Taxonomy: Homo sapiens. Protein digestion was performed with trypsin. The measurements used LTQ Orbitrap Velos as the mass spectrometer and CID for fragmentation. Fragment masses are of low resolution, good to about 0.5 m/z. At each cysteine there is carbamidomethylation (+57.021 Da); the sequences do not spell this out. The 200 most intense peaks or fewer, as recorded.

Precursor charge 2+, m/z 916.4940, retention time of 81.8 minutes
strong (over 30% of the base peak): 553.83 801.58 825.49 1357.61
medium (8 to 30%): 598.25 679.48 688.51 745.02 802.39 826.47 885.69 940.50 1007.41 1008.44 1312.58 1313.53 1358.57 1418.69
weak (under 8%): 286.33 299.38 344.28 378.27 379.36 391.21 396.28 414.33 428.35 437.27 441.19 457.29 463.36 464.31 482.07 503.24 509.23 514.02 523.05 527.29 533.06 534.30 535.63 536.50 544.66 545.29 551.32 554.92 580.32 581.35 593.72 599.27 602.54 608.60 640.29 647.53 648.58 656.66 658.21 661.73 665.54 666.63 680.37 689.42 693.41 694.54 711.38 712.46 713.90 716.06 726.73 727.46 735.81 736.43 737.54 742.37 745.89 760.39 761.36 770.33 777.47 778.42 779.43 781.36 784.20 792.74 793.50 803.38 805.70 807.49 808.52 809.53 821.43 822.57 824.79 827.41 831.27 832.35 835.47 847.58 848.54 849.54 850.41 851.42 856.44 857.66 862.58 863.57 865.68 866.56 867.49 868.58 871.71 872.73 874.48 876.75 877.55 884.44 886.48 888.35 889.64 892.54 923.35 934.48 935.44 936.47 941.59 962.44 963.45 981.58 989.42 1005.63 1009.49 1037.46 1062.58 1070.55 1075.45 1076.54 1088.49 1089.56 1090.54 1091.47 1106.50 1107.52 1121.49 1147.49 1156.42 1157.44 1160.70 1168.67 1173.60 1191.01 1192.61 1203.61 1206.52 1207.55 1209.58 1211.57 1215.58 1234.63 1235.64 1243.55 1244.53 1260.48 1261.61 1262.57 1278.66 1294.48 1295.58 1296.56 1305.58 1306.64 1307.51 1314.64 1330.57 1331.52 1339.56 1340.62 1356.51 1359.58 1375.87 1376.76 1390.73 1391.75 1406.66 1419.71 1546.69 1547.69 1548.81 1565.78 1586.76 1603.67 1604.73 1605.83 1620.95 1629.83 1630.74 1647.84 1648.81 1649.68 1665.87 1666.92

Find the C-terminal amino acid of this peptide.
Arginine, written R.

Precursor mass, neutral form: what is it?
Take the m/z, subtract 1.00728, multiply what remains by 2, and you get 1830.973 Da.

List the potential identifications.
TELLPGDR[Label:13C(6)15N(4)]DNLAIQTR[Label:13C(6)15N(4)]
Match probability: 99%

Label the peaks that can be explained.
{"344.28": "b3", "414.33": "y3", "457.29": "b4", "509.23": "y4-H2O", "527.29": "y4", "553.83": "y9^2", "598.25": "y5", "599.27": "y5 iso1", "679.48": "y12-H2O^2", "688.51": "y12^2", "711.38": "y6", "712.46": "y6 iso1", "745.02": "y13^2", "801.58": "y14^2", "825.49": "y7", "826.47": "y7 iso1", "874.48": "b8-H2O", "892.54": "b8", "940.50": "y8", "941.59": "y8 iso1", "989.42": "b9-H2O", "1007.41": "b9", "1008.44": "b9 iso1", "1106.50": "y9", "1107.52": "y9 iso1", "1121.49": "b10", "1234.63": "b11", "1235.64": "b11 iso1", "1278.66": "y11", "1305.58": "b12", "1306.64": "b12 iso1", "1357.61": "y12-H2O", "1358.57": "y12-H2O iso1", "1418.69": "b13", "1419.71": "b13 iso1", "1546.69": "b14", "1547.69": "b14 iso1", "1630.74": "b15-NH3", "1647.84": "b15", "1648.81": "b15 iso1"}

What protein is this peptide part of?
Insulin-like growth factor-binding protein 7 (IGFBP7, Q16270), residues 206 to 221.

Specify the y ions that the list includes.
y3, y4, y5, y6, y7, y8, y9, y11, y12, y13 and y14.